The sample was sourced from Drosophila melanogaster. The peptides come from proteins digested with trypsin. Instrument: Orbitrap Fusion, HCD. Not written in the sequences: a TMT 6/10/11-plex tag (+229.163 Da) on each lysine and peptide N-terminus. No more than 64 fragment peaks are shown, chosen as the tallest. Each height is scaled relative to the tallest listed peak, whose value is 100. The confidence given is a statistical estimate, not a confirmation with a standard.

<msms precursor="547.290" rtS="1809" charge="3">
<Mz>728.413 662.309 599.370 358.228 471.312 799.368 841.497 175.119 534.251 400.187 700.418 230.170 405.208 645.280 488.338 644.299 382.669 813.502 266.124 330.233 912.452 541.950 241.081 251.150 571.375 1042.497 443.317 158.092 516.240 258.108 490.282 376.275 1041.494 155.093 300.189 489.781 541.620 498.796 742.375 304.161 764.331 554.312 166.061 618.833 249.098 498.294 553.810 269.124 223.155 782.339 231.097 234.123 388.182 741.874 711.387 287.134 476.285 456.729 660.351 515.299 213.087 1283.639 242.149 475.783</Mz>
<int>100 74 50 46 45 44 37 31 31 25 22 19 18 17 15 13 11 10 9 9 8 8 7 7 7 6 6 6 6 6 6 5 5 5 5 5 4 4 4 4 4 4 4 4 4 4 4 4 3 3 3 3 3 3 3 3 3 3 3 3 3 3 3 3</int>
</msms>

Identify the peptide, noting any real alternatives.
QLQELHQETER 0.99

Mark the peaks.
| m/z | ion |
|---|---|
| 158.09 | y1-17 |
| 175.12 | y1 |
| 213.09 | internal ET-18 |
| 223.16 | internal LH-28 |
| 230.17 | tag ion |
| 231.10 | internal ET |
| 242.15 | internal LQ |
| 251.15 | internal LH |
| 258.11 | internal QE |
| 266.12 | internal HQ |
| 287.13 | y2-17 |
| 304.16 | y2 |
| 330.23 | a1 |
| 358.23 | b1 |
| 388.18 | y3-17 |
| 400.19 | y6(2+) |
| 405.21 | y3 |
| 443.32 | a2 |
| 456.73 | y7(2+) |
| 471.31 | b2 |
| 489.78 | b6(2+) |
| 490.28 | b6(2+) M+1 |
| 516.24 | y4-18 |
| 534.25 | y4 |
| 541.62 | precursor-17(3+) |
| 541.95 | precursor-17(3+) M+1 |
| 553.81 | b7(2+) |
| 554.31 | b7(2+) M+1 |
| 571.38 | a3 |
| 599.37 | b3 |
| 644.30 | y5-18 |
| 645.28 | y5-17 |
| 662.31 | y5 |
| 700.42 | a4 |
| 711.39 | b4-17 |
| 728.41 | b4 |
| 782.34 | y6-17 |
| 799.37 | y6 |
| 813.50 | a5 |
| 841.50 | b5 |
| 912.45 | y7 |
| 1041.49 | y8 |
| 1042.50 | y8 M+1 |

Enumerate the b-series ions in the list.
b1, b2, b3, b4, b5, b6 and b7.

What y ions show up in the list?
y1, y2, y3, y4, y5, y6, y7 and y8.

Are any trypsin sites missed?
No.